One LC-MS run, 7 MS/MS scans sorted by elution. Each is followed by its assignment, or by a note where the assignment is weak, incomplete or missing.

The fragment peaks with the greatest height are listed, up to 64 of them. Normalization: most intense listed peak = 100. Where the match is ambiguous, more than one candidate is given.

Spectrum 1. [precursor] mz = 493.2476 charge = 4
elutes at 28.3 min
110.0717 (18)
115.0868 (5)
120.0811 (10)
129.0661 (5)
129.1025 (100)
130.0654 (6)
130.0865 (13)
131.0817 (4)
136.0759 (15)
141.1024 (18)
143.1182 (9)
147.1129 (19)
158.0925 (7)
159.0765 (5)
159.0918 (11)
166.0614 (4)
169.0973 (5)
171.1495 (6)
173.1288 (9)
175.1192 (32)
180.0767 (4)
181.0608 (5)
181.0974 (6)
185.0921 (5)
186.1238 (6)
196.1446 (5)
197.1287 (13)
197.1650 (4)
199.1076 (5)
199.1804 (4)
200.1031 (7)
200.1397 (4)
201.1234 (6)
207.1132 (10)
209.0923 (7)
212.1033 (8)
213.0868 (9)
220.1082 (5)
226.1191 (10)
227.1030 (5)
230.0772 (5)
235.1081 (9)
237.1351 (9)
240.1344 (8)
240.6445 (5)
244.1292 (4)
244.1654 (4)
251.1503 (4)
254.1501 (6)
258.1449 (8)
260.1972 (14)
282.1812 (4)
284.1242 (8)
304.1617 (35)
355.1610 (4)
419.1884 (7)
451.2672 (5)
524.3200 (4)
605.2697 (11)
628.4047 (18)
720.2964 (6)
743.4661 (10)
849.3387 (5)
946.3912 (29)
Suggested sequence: (cam)-KIKDPDAAKPEDWDER
Assignment confidence: tentative, 50%
Other possibilities: K(cam)IKDPDAAKPEDWDER (speculative, 25%); KIK(cam)DPDAAKPEDWDER (speculative, 10%)
Localization is not certain.
Ions assigned for the first candidate: 175.12 is y1 | 304.16 is y2 | 419.19 is y3 | 605.27 is y4 | 720.30 is y5 | 849.34 is y6 | 946.39 is y7 | 186.12 is b1 | 158.09 is y1-NH3 | 282.18 is b2-NH3 | 141.10 is b2-H2O²⁺ | 524.32 is b4-H2O | 284.12 is int PDA | 355.16 is int PDAA | 159.09 is Imm-W

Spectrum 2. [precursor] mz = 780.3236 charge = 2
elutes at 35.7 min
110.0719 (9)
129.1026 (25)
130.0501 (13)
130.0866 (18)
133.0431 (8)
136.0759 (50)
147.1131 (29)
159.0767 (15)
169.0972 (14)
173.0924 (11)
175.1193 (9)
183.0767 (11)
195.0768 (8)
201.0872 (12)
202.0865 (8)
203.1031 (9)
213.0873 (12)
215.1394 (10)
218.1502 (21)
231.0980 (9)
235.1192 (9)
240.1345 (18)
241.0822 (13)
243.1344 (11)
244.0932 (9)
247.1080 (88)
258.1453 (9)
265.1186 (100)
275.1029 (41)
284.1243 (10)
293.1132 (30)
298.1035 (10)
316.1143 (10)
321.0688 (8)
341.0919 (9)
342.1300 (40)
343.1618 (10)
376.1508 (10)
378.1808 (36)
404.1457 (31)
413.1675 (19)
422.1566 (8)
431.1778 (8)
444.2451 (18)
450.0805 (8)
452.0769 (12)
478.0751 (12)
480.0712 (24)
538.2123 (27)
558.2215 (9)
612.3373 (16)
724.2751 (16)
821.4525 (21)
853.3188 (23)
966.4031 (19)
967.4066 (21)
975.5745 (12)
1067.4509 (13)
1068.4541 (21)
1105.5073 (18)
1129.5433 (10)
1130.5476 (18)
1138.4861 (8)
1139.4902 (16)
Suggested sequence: EYEATLEE(cam)C(cam)C(cam)AK
Assignment confidence: fair, 75%
Ions assigned: 147.11 is y1 | 218.15 is y2 | 378.18 is y3 | 538.21 is y4 | 724.28 is y5 | 853.32 is y6 | 966.40 is y7 | 1067.45 is y8 | 1138.49 is y9 | 293.11 is b2 | 422.16 is b3 | 129.10 is y1-H2O | 130.09 is y1-NH3 | 275.10 is b2-H2O | 404.15 is b3-H2O | 265.12 is a2 | 133.04 is Imm-C(cam) | 136.08 is Imm-Y | 967.41 is y7+i

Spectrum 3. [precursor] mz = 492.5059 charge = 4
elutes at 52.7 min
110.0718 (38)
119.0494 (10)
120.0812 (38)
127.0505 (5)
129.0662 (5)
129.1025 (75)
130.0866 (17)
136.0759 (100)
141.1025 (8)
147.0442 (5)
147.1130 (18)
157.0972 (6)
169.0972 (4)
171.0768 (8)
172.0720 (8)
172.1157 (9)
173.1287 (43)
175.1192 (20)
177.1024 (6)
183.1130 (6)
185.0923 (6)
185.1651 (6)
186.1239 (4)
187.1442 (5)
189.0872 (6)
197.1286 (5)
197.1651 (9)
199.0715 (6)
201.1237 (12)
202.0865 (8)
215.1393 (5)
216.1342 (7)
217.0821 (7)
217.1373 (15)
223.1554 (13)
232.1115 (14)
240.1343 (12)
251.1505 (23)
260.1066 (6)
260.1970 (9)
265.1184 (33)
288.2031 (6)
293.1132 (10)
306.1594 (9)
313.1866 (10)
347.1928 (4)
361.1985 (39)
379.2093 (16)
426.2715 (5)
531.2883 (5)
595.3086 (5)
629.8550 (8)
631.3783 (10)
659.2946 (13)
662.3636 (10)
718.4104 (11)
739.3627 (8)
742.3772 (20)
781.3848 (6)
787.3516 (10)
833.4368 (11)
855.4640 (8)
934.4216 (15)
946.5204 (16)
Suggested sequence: YESLTDPSKLDSGK(cam)ELK
Assignment confidence: tentative, 60%
Other possibilities: YESLTDPSKLDSGKE(cam)LK (speculative, 10%)
Localization is not certain.
Ions assigned for the first candidate: 147.11 is y1 | 260.20 is y2 | 631.38 is y5 | 718.41 is y6 | 833.44 is y7 | 946.52 is y8 | 629.86 is y11²⁺ | 293.11 is b2 | 129.10 is y1-H2O | 130.09 is y1-NH3 | 265.12 is a2 | 313.19 is int PSK | 426.27 is int PSKL | 136.08 is Imm-Y

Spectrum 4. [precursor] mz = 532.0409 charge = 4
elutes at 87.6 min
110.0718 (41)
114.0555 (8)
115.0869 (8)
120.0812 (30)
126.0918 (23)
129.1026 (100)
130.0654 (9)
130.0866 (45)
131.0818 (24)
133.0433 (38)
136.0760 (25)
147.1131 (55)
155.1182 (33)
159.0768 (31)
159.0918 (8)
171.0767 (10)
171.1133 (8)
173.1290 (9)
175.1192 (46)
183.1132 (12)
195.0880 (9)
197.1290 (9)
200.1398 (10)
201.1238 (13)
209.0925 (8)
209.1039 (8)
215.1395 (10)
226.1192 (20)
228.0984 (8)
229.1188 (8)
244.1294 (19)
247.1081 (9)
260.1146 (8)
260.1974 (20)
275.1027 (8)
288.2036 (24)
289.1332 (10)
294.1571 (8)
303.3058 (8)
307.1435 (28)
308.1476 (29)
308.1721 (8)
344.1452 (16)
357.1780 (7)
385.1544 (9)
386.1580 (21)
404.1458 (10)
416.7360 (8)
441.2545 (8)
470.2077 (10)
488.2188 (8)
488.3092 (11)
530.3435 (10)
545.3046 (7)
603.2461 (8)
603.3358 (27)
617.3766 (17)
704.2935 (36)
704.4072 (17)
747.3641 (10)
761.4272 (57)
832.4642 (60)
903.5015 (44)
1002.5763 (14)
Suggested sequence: TGSTEVGHLIQVAAGSSNLKR
Assignment confidence: good, 90%
Ions assigned: 175.12 is y1 | 530.34 is y4 | 617.38 is y5 | 704.41 is y6 | 761.43 is y7 | 832.46 is y8 | 416.74 is y8²⁺ | 903.50 is y9 | 1002.58 is y10 | 159.08 is b2 | 200.14 is y3-NH3²⁺ | 228.10 is b3-H2O | 131.08 is a2 | 294.16 is int VGH | 308.17 is int GHL | 110.07 is Imm-H

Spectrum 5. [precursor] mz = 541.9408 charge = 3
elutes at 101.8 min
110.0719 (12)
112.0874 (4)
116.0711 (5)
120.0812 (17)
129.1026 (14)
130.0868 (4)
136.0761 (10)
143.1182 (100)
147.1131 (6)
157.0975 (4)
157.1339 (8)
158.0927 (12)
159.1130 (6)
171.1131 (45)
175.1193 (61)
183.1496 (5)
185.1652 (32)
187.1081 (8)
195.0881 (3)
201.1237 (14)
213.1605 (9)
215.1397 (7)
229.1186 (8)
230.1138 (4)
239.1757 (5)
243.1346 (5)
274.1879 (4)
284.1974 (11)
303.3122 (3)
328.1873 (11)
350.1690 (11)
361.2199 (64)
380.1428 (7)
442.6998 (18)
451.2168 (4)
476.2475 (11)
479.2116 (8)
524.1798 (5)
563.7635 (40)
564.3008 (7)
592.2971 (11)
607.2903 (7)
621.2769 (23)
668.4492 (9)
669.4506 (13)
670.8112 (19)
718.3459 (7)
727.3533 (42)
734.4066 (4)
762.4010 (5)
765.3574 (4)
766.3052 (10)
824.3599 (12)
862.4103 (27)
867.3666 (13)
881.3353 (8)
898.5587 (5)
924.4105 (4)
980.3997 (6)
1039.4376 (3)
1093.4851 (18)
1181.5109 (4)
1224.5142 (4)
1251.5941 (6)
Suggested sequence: AVLVDLEPGTMDSVR and a sodium ion in place of a proton (+21.982 Da), position not fixed by the fragments
Assignment confidence: good, 90%
Ions assigned: 175.12 is y1 | 274.19 is y2 | 361.22 is y3 | 476.25 is y4 | 607.29 is y5 | 765.36 is y7 | 862.41 is y8 | 621.28 is y11²⁺ | 670.81 is y12²⁺ | 727.35 is y13²⁺ | 171.11 is b2 | 284.20 is b3 | 762.40 is b7 | 158.09 is y1-NH3 | 230.11 is y4-NH3²⁺ | 1224.51 is y11-NH3 | 718.35 is y13-H2O²⁺ | 143.12 is a2 | 734.41 is a7 | 159.11 is int SV-CO | 185.17 is int VL-CO | 187.11 is int SV | 213.16 is int VL | 215.14 is int LE-CO | 243.13 is int LE | 350.17 is int LVD(na) | 380.14 is int D(na)LE | 479.21 is int VD(na)LE | 112.09 is Imm-R-NH3

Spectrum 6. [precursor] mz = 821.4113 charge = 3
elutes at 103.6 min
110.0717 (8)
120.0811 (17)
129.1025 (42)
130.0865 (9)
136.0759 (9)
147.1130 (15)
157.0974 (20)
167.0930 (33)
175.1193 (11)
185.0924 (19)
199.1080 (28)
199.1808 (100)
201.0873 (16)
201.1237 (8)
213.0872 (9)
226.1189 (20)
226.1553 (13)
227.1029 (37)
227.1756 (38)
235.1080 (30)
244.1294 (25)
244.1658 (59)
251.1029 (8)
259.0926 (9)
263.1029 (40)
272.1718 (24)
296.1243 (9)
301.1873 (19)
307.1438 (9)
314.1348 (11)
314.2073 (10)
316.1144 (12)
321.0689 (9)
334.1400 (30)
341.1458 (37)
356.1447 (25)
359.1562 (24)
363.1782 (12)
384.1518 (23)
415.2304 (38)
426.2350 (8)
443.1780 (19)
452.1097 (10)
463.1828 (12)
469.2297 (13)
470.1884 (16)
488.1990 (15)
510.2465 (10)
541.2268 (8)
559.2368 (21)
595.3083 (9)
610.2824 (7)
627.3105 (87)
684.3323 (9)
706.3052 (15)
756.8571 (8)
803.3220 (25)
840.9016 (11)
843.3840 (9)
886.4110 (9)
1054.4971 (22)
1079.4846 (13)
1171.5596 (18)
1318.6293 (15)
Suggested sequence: LISPEELPAH(cam)FGGTLTDPDGNPK
Assignment confidence: good, 90%
Ions assigned: 147.11 is y1 | 244.17 is y2 | 415.23 is y4 | 627.31 is y6 | 843.38 is y8 | 1171.56 is y12 | 1318.63 is y13 | 756.86 is y14²⁺ | 840.90 is y16²⁺ | 227.18 is b2 | 314.21 is b3 | 129.10 is y1-H2O | 130.09 is y1-NH3 | 226.16 is y2-H2O | 610.28 is y6-NH3 | 199.18 is a2 | 296.12 is int SPE-H2O | 314.13 is int SPE | 356.14 is int PEE | 363.18 is int PAH(cam) | 384.15 is int PDGN | 443.18 is int SPEE | 469.23 is int PEEL | 510.25 is int PAH(cam)F | 110.07 is Imm-H | 120.08 is Imm-F

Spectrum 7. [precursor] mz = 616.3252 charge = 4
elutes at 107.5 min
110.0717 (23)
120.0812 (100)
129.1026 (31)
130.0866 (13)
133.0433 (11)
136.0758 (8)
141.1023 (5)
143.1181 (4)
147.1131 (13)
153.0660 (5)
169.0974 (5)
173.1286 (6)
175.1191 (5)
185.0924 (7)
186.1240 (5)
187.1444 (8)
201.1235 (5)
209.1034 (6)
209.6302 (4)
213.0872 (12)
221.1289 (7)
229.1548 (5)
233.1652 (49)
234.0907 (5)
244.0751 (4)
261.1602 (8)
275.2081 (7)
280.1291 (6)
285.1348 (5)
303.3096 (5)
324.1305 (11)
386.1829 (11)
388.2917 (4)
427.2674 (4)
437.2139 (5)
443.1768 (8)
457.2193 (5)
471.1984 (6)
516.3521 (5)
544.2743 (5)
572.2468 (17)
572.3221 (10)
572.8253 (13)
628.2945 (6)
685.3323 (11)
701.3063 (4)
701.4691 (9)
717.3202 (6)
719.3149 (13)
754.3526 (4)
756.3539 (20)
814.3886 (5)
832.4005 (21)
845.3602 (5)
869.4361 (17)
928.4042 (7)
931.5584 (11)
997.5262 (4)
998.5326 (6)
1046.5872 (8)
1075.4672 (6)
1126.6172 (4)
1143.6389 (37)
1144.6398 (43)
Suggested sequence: LFTFHADIC(cam)TLPDTEK(cam)QIKK
Assignment confidence: fair, 75%
Ions assigned: 147.11 is y1 | 275.21 is y2 | 388.29 is y3 | 516.35 is y4 | 701.47 is y5 | 931.56 is y7 | 1046.59 is y8 | 1143.64 is y9 | 572.32 is y9²⁺ | 261.16 is b2 | 832.40 is b7 | 129.10 is y1-H2O | 130.09 is y1-NH3 | 1126.62 is y9-NH3 | 814.39 is b7-H2O | 233.17 is a2 | 185.09 is int PD-CO | 209.10 is int HA | 213.09 is int PD | 285.13 is int FH | 324.13 is int HAD | 386.18 is int TFH | 427.27 is int K(cam)QI | 437.21 is int HADI | 443.18 is int PDTE | 457.22 is int TFHA | 471.20 is int FHAD | 544.27 is int TEK(cam)Q | 628.29 is int PDTEK(cam) | 756.35 is int PDTEK(cam)Q | 110.07 is Imm-H | 120.08 is Imm-F | 133.04 is Imm-C(cam) | 572.83 is y9²⁺+i | 1144.64 is y9+i

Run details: The sample was obtained from Mus musculus. Experimental condition: strain: C57BL/6J; material: isolated lung alveolar type 2 cells; genotype: Sftpc I73T knock-in (I73T/CreERT). The proteins underwent trypsin digestion. The instrument was Q Exactive HF, and the fragmentation method was HCD.